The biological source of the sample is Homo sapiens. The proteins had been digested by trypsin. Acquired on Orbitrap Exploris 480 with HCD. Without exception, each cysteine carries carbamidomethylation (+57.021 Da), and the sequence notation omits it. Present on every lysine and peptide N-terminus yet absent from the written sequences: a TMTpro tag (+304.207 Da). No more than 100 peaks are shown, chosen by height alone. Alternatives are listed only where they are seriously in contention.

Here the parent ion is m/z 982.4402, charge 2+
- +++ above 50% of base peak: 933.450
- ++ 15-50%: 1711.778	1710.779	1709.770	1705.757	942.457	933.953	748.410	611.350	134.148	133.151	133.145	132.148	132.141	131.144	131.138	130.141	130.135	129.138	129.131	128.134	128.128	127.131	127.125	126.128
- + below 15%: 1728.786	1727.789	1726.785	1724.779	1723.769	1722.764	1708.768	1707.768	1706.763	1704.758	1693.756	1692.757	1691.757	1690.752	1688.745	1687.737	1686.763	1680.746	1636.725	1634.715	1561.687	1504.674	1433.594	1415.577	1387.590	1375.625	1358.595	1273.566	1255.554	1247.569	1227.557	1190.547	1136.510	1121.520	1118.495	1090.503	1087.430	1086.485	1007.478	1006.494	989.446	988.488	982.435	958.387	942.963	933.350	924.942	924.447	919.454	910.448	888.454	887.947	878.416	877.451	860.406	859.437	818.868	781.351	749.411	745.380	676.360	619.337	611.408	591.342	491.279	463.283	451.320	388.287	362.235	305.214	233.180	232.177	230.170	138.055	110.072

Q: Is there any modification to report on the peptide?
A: Yes. To be listed: phosphorylation on S5.

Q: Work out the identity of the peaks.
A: y1 +K at 451.320, y2 +C at 611.350, y3 +H at 748.410, y4 +E at 877.451, y5 +E at 1006.494, y6 +D at 1121.520, b1 +G at 362.235, b2 +E at 491.279, b3 +Q at 619.337, b4 +G at 676.360, b6 +S[Phospho]D at 958.387, b7 +E at 1087.430, y4-H2O at 859.437, y5-H2O at 988.488, y7-H3PO4 at 1190.547, y8-H3PO4 at 1247.569, y9-H3PO4 at 1375.625, y10-H3PO4 at 1504.674, b5-H3PO4 at 745.380, b6-H3PO4 at 860.406, b7-H3PO4 at 989.446, b8-H3PO4 at 1118.495, b9-H3PO4 at 1255.554, b10-H3PO4 at 1415.577, a2 at 463.283, a3 at 591.342, precursor-H3PO4++ at 933.450, precursor++ at 982.435, imm(H) at 110.072, whole tag at 305.214, tag reporter at 126.128, tag reporter at 127.125, tag reporter at 127.131, tag reporter at 128.128, tag reporter at 128.134, tag reporter at 129.131, tag reporter at 129.138, tag reporter at 130.135, tag reporter at 130.141, tag reporter at 131.138, tag reporter at 131.144, tag reporter at 132.141, tag reporter at 132.148, tag reporter at 133.145, tag reporter at 133.151, tag reporter at 134.148, y3 M+1 at 749.411, precursor-H3PO4++ M+1 at 933.953

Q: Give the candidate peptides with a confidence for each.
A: GEQGS[Phospho]DEEHCK
How sure: near certain

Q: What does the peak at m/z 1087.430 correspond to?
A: Peak at m/z 1087.430, assigned b7: the first 7 residues (GEQGSDE), charge 1+.

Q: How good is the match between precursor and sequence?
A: Referenced to the computed m/z of 982.4393, the error is +1.0 ppm.

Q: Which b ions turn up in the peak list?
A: b1, b2, b3, b4, b6 and b7.

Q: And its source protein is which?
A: Protein timeless homolog (TIMELESS, Q9UNS1), residues 1117 to 1127.